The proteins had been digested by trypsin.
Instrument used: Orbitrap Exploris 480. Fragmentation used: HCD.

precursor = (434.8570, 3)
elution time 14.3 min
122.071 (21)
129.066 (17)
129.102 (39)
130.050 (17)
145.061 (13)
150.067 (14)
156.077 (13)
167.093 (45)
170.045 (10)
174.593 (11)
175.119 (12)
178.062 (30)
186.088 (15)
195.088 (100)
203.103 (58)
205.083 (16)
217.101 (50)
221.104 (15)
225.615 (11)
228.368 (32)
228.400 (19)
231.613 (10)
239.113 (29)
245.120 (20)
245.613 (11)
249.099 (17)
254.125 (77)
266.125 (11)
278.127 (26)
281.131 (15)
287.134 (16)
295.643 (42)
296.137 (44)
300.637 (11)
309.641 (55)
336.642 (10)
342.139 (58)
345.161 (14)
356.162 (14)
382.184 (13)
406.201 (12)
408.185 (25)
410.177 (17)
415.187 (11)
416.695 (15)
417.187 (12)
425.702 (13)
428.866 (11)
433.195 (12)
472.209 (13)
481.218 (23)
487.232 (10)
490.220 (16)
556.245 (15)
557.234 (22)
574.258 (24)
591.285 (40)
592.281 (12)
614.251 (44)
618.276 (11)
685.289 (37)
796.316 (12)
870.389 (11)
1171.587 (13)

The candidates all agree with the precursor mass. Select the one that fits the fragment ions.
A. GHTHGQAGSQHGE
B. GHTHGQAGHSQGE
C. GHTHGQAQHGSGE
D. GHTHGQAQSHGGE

A. The matched b and y ions number 16 for A, 13 for B, 12 for C and 12 for D.

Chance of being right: 0.99
Assignments: 129.066: int(AG); 130.050: y1-18; 145.061: int(GS); 167.093: a2; 186.088: int(GQ); 195.088: b2; 205.083: y2; 217.101: b4^2; 221.104: int(HT-18); 239.113: int(HT); 245.613: b5^2; 266.125: int(QH); 278.127: b3-18; 296.137: b3; 300.637: b6-18^2; 309.641: b6^2; 336.642: b7-17^2; 342.139: y3; 345.161: b7^2; 408.185: b9-18^2; 410.177: int(GSQH); 415.187: b4-18; 417.187: b9^2; 433.195: b4; 472.209: b5-18; 481.218: b10^2; 490.220: b5; 557.234: y5; 614.251: y6; 618.276: b6; 685.289: y7; 796.316: y8-17